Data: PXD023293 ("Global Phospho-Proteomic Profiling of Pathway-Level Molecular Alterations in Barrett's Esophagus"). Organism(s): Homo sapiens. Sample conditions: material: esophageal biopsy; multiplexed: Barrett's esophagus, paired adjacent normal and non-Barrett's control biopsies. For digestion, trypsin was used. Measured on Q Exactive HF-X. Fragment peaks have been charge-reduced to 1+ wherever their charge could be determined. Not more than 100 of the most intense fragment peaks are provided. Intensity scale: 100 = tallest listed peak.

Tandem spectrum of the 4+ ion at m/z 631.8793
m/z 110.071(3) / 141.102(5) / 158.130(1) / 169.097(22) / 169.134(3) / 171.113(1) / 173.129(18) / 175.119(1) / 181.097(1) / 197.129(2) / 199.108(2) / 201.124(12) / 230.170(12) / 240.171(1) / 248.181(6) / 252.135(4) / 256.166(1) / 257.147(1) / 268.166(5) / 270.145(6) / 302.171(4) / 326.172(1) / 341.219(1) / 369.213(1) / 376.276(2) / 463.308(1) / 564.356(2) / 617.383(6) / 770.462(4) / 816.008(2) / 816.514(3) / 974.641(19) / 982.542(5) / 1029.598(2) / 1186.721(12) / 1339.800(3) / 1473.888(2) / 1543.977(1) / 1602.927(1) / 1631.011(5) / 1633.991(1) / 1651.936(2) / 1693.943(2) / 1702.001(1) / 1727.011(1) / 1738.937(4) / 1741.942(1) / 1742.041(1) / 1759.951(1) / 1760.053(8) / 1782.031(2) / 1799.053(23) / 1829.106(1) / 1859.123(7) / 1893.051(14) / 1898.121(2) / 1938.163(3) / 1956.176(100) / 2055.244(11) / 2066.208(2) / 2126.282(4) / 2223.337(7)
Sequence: SLTPAVPVESK[TMT6plex]PDK[TMT6plex]PSGK[TMT6plex] (99%)
Mods: a TMT 6/10/11-plex tag on K11, a TMT 6/10/11-plex tag on K14 and a TMT 6/10/11-plex tag on K18
Error: +0.0 ppm
Explained intensity: 77%
Bonds covered: 13 of 17
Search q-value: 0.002
Source protein: Calpastatin (CAST, P20810)
Residues: 133-150
Measured neutral mass: 2523.488 Da
Order taken from the database: S1-L2, P12-D13, P15-G17
Fragment ions:
- 1956.176: y12+
- 169.097: int(PA)
- 974.641: y5+
- 173.129: a2+
- 230.170: tag ion
- 201.124: b2+
- 1186.721: y7+
- 2055.244: y13+
- 1760.053: y10+
- 1859.123: y11+
- 2223.337: y15+
- 270.145: int(TPA)
- 617.383: y4+
- 141.102: int(PA-CO)
- 1631.011: y9+
- 268.166: int(PAV)
- 770.462: int(PVESK[TMT6plex])
- 302.171: b3+
- 2126.282: y14+
- 252.135: int(TPA-H2O)
- 816.514: y9++ isotope
- 1938.163: y12-H2O+
- 169.134: int(VP-CO)
- 199.108: int(TP)
- 376.276: y1+
- 197.129: int(VP)
- 816.008: y9++
- 1543.977: y8+
- 369.213: int(TPAV)
- 171.113: int(AV)
- 326.172: int(PVE)
- 181.097: int(TP-H2O)
- 1742.041: y10-H2O+